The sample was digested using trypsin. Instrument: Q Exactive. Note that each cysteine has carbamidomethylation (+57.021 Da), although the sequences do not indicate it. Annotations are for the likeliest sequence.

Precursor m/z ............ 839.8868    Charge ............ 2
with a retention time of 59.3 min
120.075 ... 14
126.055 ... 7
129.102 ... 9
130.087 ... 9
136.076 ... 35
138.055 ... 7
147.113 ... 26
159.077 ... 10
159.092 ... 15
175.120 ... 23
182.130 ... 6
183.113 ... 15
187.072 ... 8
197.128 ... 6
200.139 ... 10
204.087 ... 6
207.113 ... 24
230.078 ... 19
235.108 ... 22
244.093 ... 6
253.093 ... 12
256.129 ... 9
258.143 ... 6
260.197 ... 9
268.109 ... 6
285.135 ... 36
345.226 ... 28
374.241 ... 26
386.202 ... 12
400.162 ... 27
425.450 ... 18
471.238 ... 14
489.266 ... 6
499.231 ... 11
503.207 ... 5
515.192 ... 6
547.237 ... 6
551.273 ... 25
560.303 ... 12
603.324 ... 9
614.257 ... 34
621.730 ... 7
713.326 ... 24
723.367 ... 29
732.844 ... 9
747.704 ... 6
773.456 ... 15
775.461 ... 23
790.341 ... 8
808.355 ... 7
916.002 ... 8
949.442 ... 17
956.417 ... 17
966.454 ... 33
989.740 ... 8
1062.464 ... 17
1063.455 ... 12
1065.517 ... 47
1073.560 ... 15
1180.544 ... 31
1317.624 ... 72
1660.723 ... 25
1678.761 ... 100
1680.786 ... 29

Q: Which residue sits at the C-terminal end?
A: Lysine, symbol K.

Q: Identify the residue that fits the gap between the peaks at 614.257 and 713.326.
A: The residue mass of valine (V) is 99.068, which matches the gap of 99.069.

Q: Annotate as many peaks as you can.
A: y_1 = 147.11, y_2 = 260.20, y_3 = 374.24, y_4 = 489.27, y_5 = 560.30, y_6 = 723.37, y_8 = 966.45, y_9 = 1065.52, y_10 = 1180.54, y_12++ = 732.84, b_4 = 499.23, b_5 = 614.26, b_6 = 713.33, b_8 = 956.42, y_1-H2O = 129.10, y_1-NH3 = 130.09, a_4 = 471.24, parent = 1678.76, internal-DFH = 400.16, internal-DFHD = 515.19, imm(Y) = 136.08

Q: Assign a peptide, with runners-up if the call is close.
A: {"VDFHDVQDYADNIK": "99%"}

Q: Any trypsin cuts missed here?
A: None present.

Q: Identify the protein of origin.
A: Ras-related protein Rab-24 (RAB24, Q969Q5, Homo sapiens), residues 134 to 147 (other genes whose proteins hold it: 1).

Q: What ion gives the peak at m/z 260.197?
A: Peak m/z 260.197 -> y_2: the last 2 residues (IK), charge 1+.